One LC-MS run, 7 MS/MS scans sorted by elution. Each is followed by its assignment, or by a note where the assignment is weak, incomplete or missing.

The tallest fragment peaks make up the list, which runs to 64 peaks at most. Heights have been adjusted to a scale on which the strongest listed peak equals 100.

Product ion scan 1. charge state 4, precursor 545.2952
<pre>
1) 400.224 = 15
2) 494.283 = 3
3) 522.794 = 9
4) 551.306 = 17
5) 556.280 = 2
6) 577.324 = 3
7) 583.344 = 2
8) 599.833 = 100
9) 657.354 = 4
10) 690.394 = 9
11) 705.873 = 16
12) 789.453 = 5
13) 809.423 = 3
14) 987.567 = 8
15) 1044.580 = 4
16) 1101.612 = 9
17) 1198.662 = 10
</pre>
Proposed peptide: LVAAIDGQPDPGGPTVKDSK[+57.0215]R (confidence 20%); else LVAAIDGQPDPGGPTVK[+57.0215]DSKR (confidence 20%)
The doubt is over which residue is modified.
Peak labels (first sequence):
<pre>
1) 400.224 = 15 y11+++
2) 494.283 = 3 y8++
3) 522.794 = 9 y9++
4) 551.306 = 17 y10++
5) 556.280 = 2 ?
6) 577.324 = 3 ?
7) 583.344 = 2 b6
8) 599.833 = 100 y11++
9) 657.354 = 4 y12++
10) 690.394 = 9 y5
11) 705.873 = 16 y13++
12) 789.453 = 5 y6
13) 809.423 = 3 ?
14) 987.567 = 8 y8
15) 1044.580 = 4 y9
16) 1101.612 = 9 y10
17) 1198.662 = 10 y11
</pre>

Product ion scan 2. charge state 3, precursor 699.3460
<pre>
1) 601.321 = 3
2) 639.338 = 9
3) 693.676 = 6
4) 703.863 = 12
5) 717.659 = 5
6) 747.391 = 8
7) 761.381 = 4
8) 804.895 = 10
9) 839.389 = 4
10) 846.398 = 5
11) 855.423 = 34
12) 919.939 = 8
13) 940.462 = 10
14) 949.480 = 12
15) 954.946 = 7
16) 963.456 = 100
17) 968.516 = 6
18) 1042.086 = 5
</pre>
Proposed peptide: AVSETSDELAKW[+15.9949]YGPDRR (confidence 25%); else AVSETSDELAKWYGP[+15.9949]DRR (confidence 5%)
The doubt is over which residue is modified.
Peak labels (first sequence):
<pre>
1) 601.321 = 3 ?
2) 639.338 = 9 y10++
3) 693.676 = 6 precursor-NH3+++
4) 703.863 = 12 y11++
5) 717.659 = 5 ?
6) 747.391 = 8 ?
7) 761.381 = 4 y12++
8) 804.895 = 10 y13++
9) 839.389 = 4 ?
10) 846.398 = 5 y14-H2O++
11) 855.423 = 34 y14++
12) 919.939 = 8 y15++
13) 940.462 = 10 ?
14) 949.480 = 12 ?
15) 954.946 = 7 y16-NH3++
16) 963.456 = 100 y16++
17) 968.516 = 6 ?
18) 1042.086 = 5 ?
</pre>

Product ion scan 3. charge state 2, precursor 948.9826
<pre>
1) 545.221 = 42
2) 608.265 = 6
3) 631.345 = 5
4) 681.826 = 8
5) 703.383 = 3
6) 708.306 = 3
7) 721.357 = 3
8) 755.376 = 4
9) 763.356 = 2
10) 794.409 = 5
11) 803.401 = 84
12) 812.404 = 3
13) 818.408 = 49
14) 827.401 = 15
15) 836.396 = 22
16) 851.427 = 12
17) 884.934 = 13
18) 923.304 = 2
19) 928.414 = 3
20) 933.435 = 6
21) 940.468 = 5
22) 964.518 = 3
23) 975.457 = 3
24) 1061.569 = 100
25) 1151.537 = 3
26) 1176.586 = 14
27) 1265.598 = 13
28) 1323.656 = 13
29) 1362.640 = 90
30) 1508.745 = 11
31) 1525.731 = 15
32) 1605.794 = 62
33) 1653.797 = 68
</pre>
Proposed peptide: KYPGGAFDPLGYSK[+57.0215]DPK (confidence 70%)
Peak labels:
<pre>
1) 545.221 = 42 ?
2) 608.265 = 6 ?
3) 631.345 = 5 y5
4) 681.826 = 8 ?
5) 703.383 = 3 internal-PLGYSK[+57.0215]
6) 708.306 = 3 ?
7) 721.357 = 3 b7
8) 755.376 = 4 ?
9) 763.356 = 2 ?
10) 794.409 = 5 y6
11) 803.401 = 84 y15++
12) 812.404 = 3 ?
13) 818.408 = 49 b15-H2O++
14) 827.401 = 15 b15++
15) 836.396 = 22 b8
16) 851.427 = 12 y7
17) 884.934 = 13 y16++
18) 923.304 = 2 ?
19) 928.414 = 3 ?
20) 933.435 = 6 b9
21) 940.468 = 5 precursor-NH3++
22) 964.518 = 3 y8
23) 975.457 = 3 ?
24) 1061.569 = 100 y9
25) 1151.537 = 3 ?
26) 1176.586 = 14 y10
27) 1265.598 = 13 ?
28) 1323.656 = 13 y11
29) 1362.640 = 90 ?
30) 1508.745 = 11 y14
31) 1525.731 = 15 ?
32) 1605.794 = 62 y15
33) 1653.797 = 68 b15
</pre>

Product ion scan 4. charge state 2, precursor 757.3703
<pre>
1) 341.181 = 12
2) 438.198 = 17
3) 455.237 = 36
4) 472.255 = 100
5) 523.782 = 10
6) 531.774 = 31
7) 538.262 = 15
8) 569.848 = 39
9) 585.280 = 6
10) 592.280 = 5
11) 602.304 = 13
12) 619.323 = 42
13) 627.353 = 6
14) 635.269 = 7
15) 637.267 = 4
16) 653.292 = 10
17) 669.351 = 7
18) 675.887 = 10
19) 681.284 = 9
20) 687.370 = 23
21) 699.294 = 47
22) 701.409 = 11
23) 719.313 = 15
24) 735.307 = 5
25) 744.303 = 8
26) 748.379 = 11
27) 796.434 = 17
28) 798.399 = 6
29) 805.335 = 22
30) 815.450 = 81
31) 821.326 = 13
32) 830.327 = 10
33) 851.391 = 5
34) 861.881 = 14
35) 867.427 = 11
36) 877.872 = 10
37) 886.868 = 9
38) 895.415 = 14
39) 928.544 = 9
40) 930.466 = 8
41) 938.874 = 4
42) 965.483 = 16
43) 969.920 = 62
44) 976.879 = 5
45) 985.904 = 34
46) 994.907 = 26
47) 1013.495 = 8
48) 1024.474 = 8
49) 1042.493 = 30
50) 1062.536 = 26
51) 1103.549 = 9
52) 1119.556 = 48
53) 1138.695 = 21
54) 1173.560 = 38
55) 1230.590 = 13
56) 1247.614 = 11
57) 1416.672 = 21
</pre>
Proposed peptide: PGSVNT[+27.9949]DPVFPNNK (confidence 40%)
Peak labels:
<pre>
1) 341.181 = 12 b4
2) 438.198 = 17 b5-NH3
3) 455.237 = 36 ?
4) 472.255 = 100 y4
5) 523.782 = 10 ?
6) 531.774 = 31 ?
7) 538.262 = 15 ?
8) 569.848 = 39 ?
9) 585.280 = 6 ?
10) 592.280 = 5 ?
11) 602.304 = 13 y5-NH3
12) 619.323 = 42 y5
13) 627.353 = 6 ?
14) 635.269 = 7 ?
15) 637.267 = 4 ?
16) 653.292 = 10 ?
17) 669.351 = 7 ?
18) 675.887 = 10 ?
19) 681.284 = 9 b7-H2O
20) 687.370 = 23 ?
21) 699.294 = 47 b7
22) 701.409 = 11 ?
23) 719.313 = 15 ?
24) 735.307 = 5 ?
25) 744.303 = 8 ?
26) 748.379 = 11 ?
27) 796.434 = 17 ?
28) 798.399 = 6 y7-NH3
29) 805.335 = 22 ?
30) 815.450 = 81 y7
31) 821.326 = 13 ?
32) 830.327 = 10 ?
33) 851.391 = 5 ?
34) 861.881 = 14 ?
35) 867.427 = 11 a9
36) 877.872 = 10 ?
37) 886.868 = 9 ?
38) 895.415 = 14 b9
39) 928.544 = 9 ?
40) 930.466 = 8 y8
41) 938.874 = 4 ?
42) 965.483 = 16 ?
43) 969.920 = 62 ?
44) 976.879 = 5 ?
45) 985.904 = 34 ?
46) 994.907 = 26 ?
47) 1013.495 = 8 ?
48) 1024.474 = 8 b10-H2O
49) 1042.493 = 30 b10
50) 1062.536 = 26 ?
51) 1103.549 = 9 ?
52) 1119.556 = 48 ?
53) 1138.695 = 21 ?
54) 1173.560 = 38 y10
55) 1230.590 = 13 ?
56) 1247.614 = 11 ?
57) 1416.672 = 21 y13
</pre>

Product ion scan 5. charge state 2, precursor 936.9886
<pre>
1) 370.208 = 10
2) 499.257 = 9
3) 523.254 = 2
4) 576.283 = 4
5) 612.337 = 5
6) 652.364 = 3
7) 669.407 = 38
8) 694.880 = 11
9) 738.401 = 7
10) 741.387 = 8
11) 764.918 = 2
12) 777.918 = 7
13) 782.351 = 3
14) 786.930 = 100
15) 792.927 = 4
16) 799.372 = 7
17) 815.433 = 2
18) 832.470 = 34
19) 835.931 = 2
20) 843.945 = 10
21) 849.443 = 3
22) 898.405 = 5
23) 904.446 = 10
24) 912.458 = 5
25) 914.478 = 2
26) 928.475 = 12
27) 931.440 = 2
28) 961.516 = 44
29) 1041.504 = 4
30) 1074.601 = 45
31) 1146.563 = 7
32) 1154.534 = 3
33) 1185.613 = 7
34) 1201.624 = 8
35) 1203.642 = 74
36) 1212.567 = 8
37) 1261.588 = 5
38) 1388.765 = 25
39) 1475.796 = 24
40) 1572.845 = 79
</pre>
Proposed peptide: WNPSK[+57.0215]EIEYPGQVLR (confidence 75%)
Peak labels:
<pre>
1) 370.208 = 10 internal-PSK[+57.0215]
2) 499.257 = 9 ?
3) 523.254 = 2 ?
4) 576.283 = 4 ?
5) 612.337 = 5 internal-PSK[+57.0215]EI
6) 652.364 = 3 ?
7) 669.407 = 38 y6
8) 694.880 = 11 y11++
9) 738.401 = 7 y12++
10) 741.387 = 8 ?
11) 764.918 = 2 ?
12) 777.918 = 7 y13-H2O++
13) 782.351 = 3 b6-NH3
14) 786.930 = 100 y13++
15) 792.927 = 4 ?
16) 799.372 = 7 b6
17) 815.433 = 2 y7-NH3
18) 832.470 = 34 y7
19) 835.931 = 2 ?
20) 843.945 = 10 y14++
21) 849.443 = 3 ?
22) 898.405 = 5 ?
23) 904.446 = 10 ?
24) 912.458 = 5 b7
25) 914.478 = 2 ?
26) 928.475 = 12 precursor-NH3++
27) 931.440 = 2 ?
28) 961.516 = 44 y8
29) 1041.504 = 4 b8
30) 1074.601 = 45 y9
31) 1146.563 = 7 ?
32) 1154.534 = 3 ?
33) 1185.613 = 7 y10-H2O
34) 1201.624 = 8 ?
35) 1203.642 = 74 y10
36) 1212.567 = 8 ?
37) 1261.588 = 5 ?
38) 1388.765 = 25 y11
39) 1475.796 = 24 y12
40) 1572.845 = 79 y13
</pre>

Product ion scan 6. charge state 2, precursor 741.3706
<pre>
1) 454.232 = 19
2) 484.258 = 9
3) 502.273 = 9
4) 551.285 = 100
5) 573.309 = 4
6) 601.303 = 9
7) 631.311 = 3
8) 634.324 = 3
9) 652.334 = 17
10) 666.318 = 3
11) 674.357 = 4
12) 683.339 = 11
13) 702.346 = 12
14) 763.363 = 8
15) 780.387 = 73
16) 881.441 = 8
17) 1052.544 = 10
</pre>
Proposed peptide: EAPVGFTPPQLDPN (confidence 90%)
Peak labels:
<pre>
1) 454.232 = 19 b5
2) 484.258 = 9 ?
3) 502.273 = 9 ?
4) 551.285 = 100 internal-PPQLD
5) 573.309 = 4 a6
6) 601.303 = 9 b6
7) 631.311 = 3 ?
8) 634.324 = 3 ?
9) 652.334 = 17 ?
10) 666.318 = 3 y6-NH3
11) 674.357 = 4 a7
12) 683.339 = 11 y6
13) 702.346 = 12 b7
14) 763.363 = 8 y7-NH3
15) 780.387 = 73 y7
16) 881.441 = 8 y8
17) 1052.544 = 10 ?
</pre>

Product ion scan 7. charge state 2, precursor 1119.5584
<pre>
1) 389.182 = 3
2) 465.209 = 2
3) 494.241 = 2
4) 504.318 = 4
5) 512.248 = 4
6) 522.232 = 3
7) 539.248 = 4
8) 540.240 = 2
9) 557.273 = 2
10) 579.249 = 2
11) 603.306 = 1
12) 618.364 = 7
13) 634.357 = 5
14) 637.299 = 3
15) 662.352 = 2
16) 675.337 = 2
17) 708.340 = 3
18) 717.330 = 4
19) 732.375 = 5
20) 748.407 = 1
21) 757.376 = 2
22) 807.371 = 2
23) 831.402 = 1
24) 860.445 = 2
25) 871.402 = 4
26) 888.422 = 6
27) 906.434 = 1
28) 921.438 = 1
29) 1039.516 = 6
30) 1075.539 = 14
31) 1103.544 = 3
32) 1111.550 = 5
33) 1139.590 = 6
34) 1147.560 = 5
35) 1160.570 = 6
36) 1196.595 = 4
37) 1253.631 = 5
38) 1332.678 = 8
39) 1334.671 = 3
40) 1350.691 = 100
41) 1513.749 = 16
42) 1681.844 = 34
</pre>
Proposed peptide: GLAGSGNPAYPGGPFFNP[+15.9949]LGFGK (confidence 35%)
Peak labels:
<pre>
1) 389.182 = 3 internal-AYPG
2) 465.209 = 2 ?
3) 494.241 = 2 ?
4) 504.318 = 4 ?
5) 512.248 = 4 ?
6) 522.232 = 3 internal-FFNP[+15.9949]
7) 539.248 = 4 b7-H2O
8) 540.240 = 2 b7-NH3
9) 557.273 = 2 b7
10) 579.249 = 2 ?
11) 603.306 = 1 ?
12) 618.364 = 7 ?
13) 634.357 = 5 y6
14) 637.299 = 3 b8-NH3
15) 662.352 = 2 ?
16) 675.337 = 2 ?
17) 708.340 = 3 b9-NH3
18) 717.330 = 4 ?
19) 732.375 = 5 internal-PFFNP[+15.9949]L
20) 748.407 = 1 y7
21) 757.376 = 2 y14++
22) 807.371 = 2 ?
23) 831.402 = 1 ?
24) 860.445 = 2 ?
25) 871.402 = 4 b10-NH3
26) 888.422 = 6 b10
27) 906.434 = 1 ?
28) 921.438 = 1 ?
29) 1039.516 = 6 ?
30) 1075.539 = 14 ?
31) 1103.544 = 3 ?
32) 1111.550 = 5 ?
33) 1139.590 = 6 y10
34) 1147.560 = 5 ?
35) 1160.570 = 6 ?
36) 1196.595 = 4 y11
37) 1253.631 = 5 y12
38) 1332.678 = 8 ?
39) 1334.671 = 3 ?
40) 1350.691 = 100 y13
41) 1513.749 = 16 y14
42) 1681.844 = 34 y16
</pre>

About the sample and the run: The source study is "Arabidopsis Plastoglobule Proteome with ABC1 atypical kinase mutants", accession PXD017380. The biological source of the sample is Arabidopsis thaliana. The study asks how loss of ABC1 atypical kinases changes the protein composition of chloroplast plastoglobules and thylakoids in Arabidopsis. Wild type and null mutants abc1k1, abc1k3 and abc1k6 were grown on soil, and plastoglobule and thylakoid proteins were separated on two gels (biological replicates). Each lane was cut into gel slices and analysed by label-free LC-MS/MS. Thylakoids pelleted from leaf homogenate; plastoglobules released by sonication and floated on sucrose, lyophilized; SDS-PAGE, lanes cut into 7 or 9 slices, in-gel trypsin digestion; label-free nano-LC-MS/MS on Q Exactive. Sample conditions: strain: Col-0; time: 2.5 weeks growth; medium: soil, 16 hour photoperiod. Protein cleavage by trypsin. The experiment used Q Exactive as its mass spectrometer.